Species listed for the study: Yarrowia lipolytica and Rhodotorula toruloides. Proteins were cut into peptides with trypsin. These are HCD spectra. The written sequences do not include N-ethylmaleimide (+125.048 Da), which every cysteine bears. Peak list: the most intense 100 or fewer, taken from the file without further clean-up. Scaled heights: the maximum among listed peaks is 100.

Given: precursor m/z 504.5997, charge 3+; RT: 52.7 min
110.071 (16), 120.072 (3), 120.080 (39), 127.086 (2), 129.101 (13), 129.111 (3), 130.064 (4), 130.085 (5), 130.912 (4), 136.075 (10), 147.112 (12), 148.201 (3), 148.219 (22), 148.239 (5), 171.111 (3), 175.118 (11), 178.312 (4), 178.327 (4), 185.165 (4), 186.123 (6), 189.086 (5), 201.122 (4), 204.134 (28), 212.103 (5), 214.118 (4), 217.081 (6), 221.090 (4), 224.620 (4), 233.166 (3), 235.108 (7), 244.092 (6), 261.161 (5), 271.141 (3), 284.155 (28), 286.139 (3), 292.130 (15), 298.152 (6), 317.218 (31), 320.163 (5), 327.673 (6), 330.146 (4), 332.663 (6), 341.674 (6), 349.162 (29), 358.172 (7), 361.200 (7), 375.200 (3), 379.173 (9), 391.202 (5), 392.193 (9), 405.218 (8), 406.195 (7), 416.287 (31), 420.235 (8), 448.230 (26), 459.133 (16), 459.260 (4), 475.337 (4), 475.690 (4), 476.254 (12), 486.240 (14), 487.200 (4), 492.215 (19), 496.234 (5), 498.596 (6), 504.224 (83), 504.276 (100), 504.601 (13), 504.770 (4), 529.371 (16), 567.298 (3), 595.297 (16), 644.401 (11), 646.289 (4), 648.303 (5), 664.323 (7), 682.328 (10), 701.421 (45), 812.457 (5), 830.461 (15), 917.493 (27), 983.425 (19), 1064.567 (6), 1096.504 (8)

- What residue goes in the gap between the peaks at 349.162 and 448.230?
  The match is valine (V): gap 99.068, residue mass 99.068.

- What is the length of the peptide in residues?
  14 residues long.

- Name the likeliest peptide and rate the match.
    PNHVFSEGDIVLGK - 0.99

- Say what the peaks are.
  imm H	110.071
imm F	120.080
y1-H2O	129.101
y1-NH3	130.085
y1	147.112
y2-H2O	186.123
internal SE-CO	189.086
y2	204.134
b2	212.103
internal SE	217.081
b4^2	224.620
internal FS	235.108
internal GDI	286.139
b5^2	298.152
y3	317.218
b6-H2O^2	332.663
b6^2	341.674
b3	349.162
b7^2	406.195
y4	416.287
a4	420.235
b4	448.230
y9^2	459.260
b9^2	492.215
precursor-H2O^3	498.596
precursor^3	504.601
y5	529.371
b5	595.297
y6	644.401
b6-H2O	664.323
b6	682.328
y7	701.421
y8-H2O	812.457
y8	830.461
y9	917.493
b9	983.425
y10	1064.567
b10	1096.504